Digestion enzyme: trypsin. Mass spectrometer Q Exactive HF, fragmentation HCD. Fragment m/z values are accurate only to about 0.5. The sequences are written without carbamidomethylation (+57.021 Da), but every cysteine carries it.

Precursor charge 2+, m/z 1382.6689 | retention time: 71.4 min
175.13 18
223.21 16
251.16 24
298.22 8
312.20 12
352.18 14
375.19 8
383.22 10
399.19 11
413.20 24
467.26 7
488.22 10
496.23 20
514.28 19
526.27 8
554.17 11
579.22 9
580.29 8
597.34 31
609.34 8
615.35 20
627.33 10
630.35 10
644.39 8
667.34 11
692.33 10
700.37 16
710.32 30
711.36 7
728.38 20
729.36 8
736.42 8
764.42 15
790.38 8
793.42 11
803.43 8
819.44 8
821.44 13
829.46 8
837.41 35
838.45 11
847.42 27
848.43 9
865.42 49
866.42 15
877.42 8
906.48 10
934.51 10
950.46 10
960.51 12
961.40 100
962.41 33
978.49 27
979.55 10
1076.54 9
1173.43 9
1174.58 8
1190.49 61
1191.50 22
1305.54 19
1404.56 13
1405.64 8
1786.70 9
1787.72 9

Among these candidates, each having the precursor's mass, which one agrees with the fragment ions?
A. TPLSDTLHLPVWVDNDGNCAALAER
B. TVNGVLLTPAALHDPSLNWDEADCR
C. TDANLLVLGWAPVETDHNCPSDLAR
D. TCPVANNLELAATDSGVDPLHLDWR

A, that is, TPLSDTLHLPVWVDNDGNCAALAER.

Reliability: secure, 99%
Fragment annotation:
- y1, 175.13
- b3, 312.20
- y3, 375.19
- b4, 399.19
- y4, 488.22
- b5-H2O, 496.23
- b5, 514.28
- b6-H2O, 597.34
- b6, 615.35
- y6, 630.35
- y12-H2O(2+), 644.39
- a7, 700.37
- b7-H2O, 710.32
- b7, 728.38
- b7 13C, 729.36
- y7, 790.38
- a8, 837.41
- b8-H2O, 847.42
- b8-H2O 13C, 848.43
- b8, 865.42
- b8 13C, 866.42
- y17(2+) or a9, 950.46
- b9-H2O, 960.51
- y9, 961.40
- y9 13C, 962.41
- b9, 978.49
- b9 13C, 979.55
- y10, 1076.54
- y11-NH3, 1173.43
- y11, 1190.49
- y11 13C, 1191.50
- y12, 1305.54
- y13, 1404.56
- y13 13C, 1405.64
- y16, 1786.70
- y16 13C, 1787.72